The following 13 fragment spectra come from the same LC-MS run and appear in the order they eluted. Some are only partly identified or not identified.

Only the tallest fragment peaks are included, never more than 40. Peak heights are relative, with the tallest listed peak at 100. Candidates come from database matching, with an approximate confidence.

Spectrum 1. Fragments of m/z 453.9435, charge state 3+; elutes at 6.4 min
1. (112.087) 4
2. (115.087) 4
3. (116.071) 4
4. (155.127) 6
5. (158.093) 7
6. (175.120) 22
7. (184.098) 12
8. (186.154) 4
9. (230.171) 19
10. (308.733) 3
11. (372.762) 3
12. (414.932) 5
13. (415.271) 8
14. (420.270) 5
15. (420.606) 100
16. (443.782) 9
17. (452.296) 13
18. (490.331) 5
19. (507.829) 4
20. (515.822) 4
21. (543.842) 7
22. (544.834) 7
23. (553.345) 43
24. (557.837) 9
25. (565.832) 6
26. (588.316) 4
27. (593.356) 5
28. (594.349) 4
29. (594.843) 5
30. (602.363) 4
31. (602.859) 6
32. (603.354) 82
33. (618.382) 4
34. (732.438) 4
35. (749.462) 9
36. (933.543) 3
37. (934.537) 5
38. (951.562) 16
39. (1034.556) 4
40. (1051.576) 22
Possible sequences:
1. (tmt)-GK(tmt)QGGK(succ)AR [35%]
2. another sequence or form [65%]
Ion assignments:
- 112.087: imm. R-NH3
- 158.093: y1-NH3
- 175.120: y1
- 230.171: whole tag
- 415.271: b4 2+
- 443.782: b5 2+
- 557.837: b6 2+
- 588.316: y5
- 593.356: b7 2+

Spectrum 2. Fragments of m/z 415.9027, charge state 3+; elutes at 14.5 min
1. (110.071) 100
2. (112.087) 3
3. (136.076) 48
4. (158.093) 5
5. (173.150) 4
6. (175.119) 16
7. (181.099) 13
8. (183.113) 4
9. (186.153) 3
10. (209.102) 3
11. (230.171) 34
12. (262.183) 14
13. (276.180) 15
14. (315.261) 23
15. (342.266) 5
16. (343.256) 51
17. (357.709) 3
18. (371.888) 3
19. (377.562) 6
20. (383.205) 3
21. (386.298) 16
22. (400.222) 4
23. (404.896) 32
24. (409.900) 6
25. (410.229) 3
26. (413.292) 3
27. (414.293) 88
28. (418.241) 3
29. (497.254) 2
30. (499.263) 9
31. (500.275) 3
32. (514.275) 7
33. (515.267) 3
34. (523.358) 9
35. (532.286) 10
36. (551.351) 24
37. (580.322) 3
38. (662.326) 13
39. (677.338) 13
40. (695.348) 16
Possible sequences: not identified

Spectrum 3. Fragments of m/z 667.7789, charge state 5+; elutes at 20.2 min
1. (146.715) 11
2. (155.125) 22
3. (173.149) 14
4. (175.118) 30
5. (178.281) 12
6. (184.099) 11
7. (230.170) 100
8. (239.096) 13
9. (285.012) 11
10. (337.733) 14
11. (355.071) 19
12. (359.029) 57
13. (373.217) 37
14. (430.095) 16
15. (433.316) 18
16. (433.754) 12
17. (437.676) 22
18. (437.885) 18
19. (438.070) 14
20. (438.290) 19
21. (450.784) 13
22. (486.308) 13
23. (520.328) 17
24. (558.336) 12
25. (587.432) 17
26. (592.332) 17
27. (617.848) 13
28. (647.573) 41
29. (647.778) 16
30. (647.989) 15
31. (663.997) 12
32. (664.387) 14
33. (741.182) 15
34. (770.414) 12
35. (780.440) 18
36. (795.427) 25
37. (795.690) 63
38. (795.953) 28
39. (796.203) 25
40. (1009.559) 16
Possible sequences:
1. (tmt)-K(tmt)SPENTEGK(tmt)DGSK(succ)VTK(tmt)QEPTR picked at isotope +2 [40%]
2. another sequence or form [60%]
Ion assignments:
- 175.118: y1
- 230.170: whole tag
- 337.733: b2 2+
- 373.217: y3
- 450.784: b4 2+
- 558.336: b6 2+
- 587.432: b1
- 780.440: y11 2+

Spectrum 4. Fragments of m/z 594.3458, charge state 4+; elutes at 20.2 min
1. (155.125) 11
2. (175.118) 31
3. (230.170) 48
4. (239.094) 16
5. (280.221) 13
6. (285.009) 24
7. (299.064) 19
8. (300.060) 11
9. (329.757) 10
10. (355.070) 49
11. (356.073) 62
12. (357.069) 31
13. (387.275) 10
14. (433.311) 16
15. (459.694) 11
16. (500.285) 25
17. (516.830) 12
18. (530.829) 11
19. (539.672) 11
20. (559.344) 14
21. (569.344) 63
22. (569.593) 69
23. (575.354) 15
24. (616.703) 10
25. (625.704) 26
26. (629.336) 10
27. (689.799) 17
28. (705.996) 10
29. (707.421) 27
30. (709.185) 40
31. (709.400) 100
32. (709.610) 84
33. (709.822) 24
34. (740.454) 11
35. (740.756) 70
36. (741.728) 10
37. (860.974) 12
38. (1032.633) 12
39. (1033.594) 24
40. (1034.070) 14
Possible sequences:
1. (tmt)-K(tmt)VSSAEGAAK(tmt)EEPK(succ)R [35%]
2. another sequence or form [65%]
Ion assignments:
- 175.118: y1
- 387.275: b3 2+
- 500.285: y3
- 530.829: b6 2+
- 539.672: b10 3+
- 559.344: b7 2+
- 625.704: b12 3+
- 629.336: y4

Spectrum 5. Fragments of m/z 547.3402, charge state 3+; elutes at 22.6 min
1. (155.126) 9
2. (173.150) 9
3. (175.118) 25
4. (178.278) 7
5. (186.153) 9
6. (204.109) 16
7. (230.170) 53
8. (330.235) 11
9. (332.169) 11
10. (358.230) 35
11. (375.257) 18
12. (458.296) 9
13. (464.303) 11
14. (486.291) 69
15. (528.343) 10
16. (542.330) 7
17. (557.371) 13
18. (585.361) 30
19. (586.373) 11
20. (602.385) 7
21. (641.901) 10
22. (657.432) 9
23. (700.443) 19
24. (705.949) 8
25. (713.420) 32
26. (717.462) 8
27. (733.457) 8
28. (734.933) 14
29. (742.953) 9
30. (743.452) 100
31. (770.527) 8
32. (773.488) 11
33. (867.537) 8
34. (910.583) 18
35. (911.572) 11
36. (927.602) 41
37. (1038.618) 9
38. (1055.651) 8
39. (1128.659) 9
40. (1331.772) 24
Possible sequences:
1. (tmt)-QQVQPLGK(tmt)QR [99%]
Intensity explained: 57%
Ion assignments:
- 175.118: y1
- 230.170: whole tag
- 330.235: a1
- 358.230: b1
- 458.296: a2
- 464.303: y6 2+
- 486.291: b2
- 528.343: y7 2+
- 557.371: a3
- 585.361: b3
- 641.901: y9 2+
- 700.443: y4-NH3
- 713.420: b4
- 717.462: y4
- 733.457: b9 2+
- 910.583: y6-NH3
- 927.602: y6
- 1038.618: y7-NH3
- 1055.651: y7

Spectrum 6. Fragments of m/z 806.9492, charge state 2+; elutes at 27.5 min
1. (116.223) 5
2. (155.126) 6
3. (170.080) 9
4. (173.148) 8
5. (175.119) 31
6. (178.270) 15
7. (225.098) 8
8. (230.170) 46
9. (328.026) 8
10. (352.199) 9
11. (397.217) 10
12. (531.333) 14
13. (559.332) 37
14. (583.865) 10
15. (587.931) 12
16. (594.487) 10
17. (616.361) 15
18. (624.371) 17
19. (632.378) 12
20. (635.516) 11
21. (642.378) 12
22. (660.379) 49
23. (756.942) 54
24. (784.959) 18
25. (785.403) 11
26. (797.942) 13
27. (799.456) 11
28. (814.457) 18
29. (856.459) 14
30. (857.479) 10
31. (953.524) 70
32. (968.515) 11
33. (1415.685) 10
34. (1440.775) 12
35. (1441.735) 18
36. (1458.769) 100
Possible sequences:
1. (tmt)-TK(succ)TPGPGAQSALR [90%]
Intensity explained: 46%
Ion assignments:
- 175.119: y1
- 230.170: whole tag
- 531.333: a2
- 559.332: b2
- 632.378: a3
- 642.378: b3-H2O
- 660.379: b3
- 797.942: parent-H2O 2+
- 799.456: y8
- 814.457: b5
- 856.459: y9
- 953.524: y10
- 968.515: b7

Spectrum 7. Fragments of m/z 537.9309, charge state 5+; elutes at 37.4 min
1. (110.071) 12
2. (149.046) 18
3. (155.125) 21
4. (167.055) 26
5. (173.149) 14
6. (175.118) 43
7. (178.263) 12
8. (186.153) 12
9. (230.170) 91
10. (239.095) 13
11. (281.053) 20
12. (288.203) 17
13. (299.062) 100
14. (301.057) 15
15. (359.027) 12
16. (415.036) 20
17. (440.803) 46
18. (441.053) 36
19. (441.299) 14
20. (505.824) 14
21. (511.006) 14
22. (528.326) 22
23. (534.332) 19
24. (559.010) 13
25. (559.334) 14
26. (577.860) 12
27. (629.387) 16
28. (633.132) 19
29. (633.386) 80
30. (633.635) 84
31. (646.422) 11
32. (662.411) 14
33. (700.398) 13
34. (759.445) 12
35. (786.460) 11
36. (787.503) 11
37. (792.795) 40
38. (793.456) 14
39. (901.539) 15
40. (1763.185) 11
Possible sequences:
1. (tmt)-K(tmt)GGLGGK(tmt)MNSGPPGLGGK(tmt)R picked at isotope +1 [80%]
2. another sequence or form [20%]
Ion assignments:
- 175.118: y1
- 230.170: whole tag
- 505.824: y8 2+
- 534.332: y9 2+
- 559.010: b11 3+
- 577.860: y10 2+
- 629.387: y4-NH3
- 646.422: y4
- 700.398: y12 2+

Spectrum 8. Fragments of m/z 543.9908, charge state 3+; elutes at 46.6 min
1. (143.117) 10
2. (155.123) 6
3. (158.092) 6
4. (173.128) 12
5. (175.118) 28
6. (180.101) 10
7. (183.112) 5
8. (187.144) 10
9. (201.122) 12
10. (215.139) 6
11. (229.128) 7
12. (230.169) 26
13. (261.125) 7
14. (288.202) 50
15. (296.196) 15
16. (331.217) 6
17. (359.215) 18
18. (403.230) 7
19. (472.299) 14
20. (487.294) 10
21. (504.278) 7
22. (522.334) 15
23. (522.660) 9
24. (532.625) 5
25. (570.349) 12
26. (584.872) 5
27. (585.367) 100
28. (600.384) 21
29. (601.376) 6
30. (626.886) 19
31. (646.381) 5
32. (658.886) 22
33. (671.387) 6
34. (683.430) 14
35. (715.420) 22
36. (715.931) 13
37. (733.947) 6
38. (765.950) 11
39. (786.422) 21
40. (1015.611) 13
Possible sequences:
1. (tmt)-STPSPSSLTPRLR picked at isotope +2 [40%]
2. (tmt)-PASNVSASIQRIR picked at isotope +2 [5%]
3. another sequence or form [55%]
Ion assignments (first sequence):
- 158.092: y1-NH3
- 175.118: y1
- 230.169: whole tag
- 288.202: y2
- 786.422: b6

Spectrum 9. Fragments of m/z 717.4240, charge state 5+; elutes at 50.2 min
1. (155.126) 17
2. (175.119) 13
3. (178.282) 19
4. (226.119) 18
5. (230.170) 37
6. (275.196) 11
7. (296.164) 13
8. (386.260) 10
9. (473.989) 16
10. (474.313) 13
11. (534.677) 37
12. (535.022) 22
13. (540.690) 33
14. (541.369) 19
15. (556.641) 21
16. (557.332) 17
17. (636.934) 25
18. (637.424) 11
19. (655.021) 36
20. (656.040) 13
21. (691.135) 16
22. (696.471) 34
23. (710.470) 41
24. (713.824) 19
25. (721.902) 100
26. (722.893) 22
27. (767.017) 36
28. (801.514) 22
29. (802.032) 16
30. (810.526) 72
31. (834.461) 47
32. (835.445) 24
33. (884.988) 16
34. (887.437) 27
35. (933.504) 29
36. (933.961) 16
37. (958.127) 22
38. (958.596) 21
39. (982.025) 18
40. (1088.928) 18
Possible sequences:
1. (tmt)-K(tmt)K(tmt)QLSFISPPTPQPK(tmt)TPSSSQPER picked at isotope +1 [90%]
Intensity explained: 66%
Ion assignments:
- 175.119: y1
- 226.119: int(PQ)
- 230.170: whole tag
- 296.164: int(PPT)
- 473.989: b6 3+
- 540.690: b8 3+
- 556.641: y13 3+
- 636.934: b5 2+
- 655.021: y16 3+
- 710.470: b6 2+
- 713.824: parent-NH3 5+
- 721.902: y11 2+
- 767.017: b7 2+
- 801.514: b8-H2O 2+
- 802.032: b8-NH3 2+
- 810.526: b8 2+
- 834.461: y13 2+
- 884.988: y14 2+
- 887.437: y8
- 933.504: y15 2+
- 958.127: b11 2+
- 982.025: y16 2+

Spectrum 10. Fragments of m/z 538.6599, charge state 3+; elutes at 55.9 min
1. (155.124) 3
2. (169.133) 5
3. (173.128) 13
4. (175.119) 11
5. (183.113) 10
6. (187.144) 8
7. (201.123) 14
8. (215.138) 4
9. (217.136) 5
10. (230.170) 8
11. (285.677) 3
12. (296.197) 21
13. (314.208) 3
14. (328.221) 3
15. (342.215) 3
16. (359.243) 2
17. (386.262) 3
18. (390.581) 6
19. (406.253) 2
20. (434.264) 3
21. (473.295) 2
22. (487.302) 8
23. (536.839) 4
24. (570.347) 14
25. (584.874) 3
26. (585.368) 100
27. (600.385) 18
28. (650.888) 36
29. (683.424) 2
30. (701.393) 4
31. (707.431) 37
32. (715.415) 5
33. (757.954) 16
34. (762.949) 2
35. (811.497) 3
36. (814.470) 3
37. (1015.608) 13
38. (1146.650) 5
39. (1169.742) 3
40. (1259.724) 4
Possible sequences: none found

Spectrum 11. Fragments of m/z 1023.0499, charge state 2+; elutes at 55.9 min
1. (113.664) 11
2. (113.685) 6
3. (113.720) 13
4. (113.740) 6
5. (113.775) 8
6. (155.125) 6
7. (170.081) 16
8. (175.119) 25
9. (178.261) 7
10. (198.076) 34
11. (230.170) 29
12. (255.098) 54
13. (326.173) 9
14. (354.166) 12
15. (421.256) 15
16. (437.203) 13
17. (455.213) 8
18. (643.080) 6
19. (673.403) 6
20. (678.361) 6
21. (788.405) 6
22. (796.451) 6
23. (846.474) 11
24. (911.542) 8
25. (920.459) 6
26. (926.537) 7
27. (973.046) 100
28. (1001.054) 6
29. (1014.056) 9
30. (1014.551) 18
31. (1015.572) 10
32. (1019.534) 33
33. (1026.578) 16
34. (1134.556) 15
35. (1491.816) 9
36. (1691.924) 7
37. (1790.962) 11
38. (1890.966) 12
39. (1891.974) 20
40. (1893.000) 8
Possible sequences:
1. (tmt)-PGVTVK(succ)DVNQQEFVR [35%]
2. another sequence or form [65%]
Ion assignments:
- 175.119: y1
- 230.170: whole tag
- 421.256: y3
- 678.361: y5
- 788.405: y6-H2O
- 911.542: b6
- 920.459: y7
- 1014.056: parent-H2O 2+
- 1014.551: parent-NH3 2+
- 1019.534: y8
- 1026.578: b7
- 1134.556: y9

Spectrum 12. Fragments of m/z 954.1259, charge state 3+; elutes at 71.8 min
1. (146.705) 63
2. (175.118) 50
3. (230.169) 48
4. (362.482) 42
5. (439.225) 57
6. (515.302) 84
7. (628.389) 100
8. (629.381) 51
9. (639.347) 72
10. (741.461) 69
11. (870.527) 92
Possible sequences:
1. [+229.1629]-GK[+100.0160]LIEAEDNMNCQMSNITVTYR picked at isotope +1 [40%]
2. another sequence or form [60%]
Ion assignments:
- 175.118: y1
- 230.169: whole tag
- 439.225: y3
- 515.302: b2
- 628.389: b3
- 639.347: y5
- 741.461: b4
- 870.527: b5

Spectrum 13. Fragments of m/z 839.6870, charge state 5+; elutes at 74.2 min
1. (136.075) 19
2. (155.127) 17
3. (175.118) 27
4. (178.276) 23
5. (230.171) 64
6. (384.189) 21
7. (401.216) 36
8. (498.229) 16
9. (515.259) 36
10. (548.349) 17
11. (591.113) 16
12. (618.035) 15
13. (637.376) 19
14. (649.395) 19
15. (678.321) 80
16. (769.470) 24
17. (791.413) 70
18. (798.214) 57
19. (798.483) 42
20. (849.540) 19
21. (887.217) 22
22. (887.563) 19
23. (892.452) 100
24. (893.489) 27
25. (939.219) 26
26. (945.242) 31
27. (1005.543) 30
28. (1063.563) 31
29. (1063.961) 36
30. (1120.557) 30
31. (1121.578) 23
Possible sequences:
1. (tmt)-NLK(tmt)K(tmt)VEQDTETK(tmt)ITISSLQDLTLYNPER picked at isotope +1 [85%]
2. another sequence or form [15%]
Intensity explained: 54%
Ion assignments:
- 136.075: imm. Y
- 175.118: y1
- 230.171: whole tag
- 384.189: y3-NH3
- 401.216: y3
- 498.229: y4-NH3
- 515.259: y4
- 548.349: b8 3+
- 678.321: y5
- 791.413: y6
- 892.452: y7
- 1005.543: y8
- 1120.557: y9

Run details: Species in the dataset: Homo sapiens and Rattus norvegicus. The proteins underwent Arg-C digestion. Run on Orbitrap Fusion Lumos, fragmented with HCD.